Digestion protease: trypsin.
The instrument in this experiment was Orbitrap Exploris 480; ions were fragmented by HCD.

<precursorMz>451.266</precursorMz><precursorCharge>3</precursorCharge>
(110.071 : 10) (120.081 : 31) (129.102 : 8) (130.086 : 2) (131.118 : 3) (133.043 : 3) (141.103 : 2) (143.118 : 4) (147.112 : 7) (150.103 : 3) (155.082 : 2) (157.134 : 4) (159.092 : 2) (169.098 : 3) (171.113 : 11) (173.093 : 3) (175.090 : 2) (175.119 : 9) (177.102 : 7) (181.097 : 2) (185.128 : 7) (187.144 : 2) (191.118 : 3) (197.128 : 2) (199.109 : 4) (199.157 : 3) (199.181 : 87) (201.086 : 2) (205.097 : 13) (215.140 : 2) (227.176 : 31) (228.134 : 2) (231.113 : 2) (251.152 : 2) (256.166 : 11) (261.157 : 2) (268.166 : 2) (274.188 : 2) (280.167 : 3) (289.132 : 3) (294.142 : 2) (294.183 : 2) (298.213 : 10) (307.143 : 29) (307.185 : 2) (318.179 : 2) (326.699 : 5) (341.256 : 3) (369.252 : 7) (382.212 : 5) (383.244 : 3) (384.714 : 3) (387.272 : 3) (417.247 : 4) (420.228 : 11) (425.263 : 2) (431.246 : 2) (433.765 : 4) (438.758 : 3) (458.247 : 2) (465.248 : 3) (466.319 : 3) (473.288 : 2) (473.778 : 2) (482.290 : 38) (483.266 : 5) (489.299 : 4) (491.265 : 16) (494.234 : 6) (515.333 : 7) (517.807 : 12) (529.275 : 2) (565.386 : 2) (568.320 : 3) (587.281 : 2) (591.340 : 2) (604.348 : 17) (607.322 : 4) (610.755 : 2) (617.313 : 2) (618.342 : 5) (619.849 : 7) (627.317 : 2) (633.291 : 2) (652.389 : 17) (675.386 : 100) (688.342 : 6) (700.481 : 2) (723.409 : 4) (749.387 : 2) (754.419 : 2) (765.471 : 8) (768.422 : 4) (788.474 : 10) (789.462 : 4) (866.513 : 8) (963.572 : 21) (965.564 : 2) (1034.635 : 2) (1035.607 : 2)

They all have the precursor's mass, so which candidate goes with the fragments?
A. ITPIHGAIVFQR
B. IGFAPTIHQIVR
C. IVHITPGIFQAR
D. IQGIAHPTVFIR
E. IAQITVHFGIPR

Choice B, IGFAPTIHQIVR. Series b and y, matched ions: 3 for A, 18 for B, 2 for C, 2 for D and 3 for E.

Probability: 99%
Annotated peaks:
mz,ion
175.119,y1 +R
274.188,y2 +V
387.272,y3 +I
515.333,y4 +Q
652.389,y5 +H
326.699,y5++
765.471,y6 +I
383.244,y6++
866.513,y7 +T
433.765,y7++
963.572,y8 +P
482.290,y8++
517.807,y9++ +A
591.340,y10++ +F
619.849,y11++ +G
171.113,b2 +IG
318.179,b3 +F
483.266,b9++
473.288,y8-H2O++
473.778,y8-NH3++
143.118,a2
110.071,imm H
120.081,imm F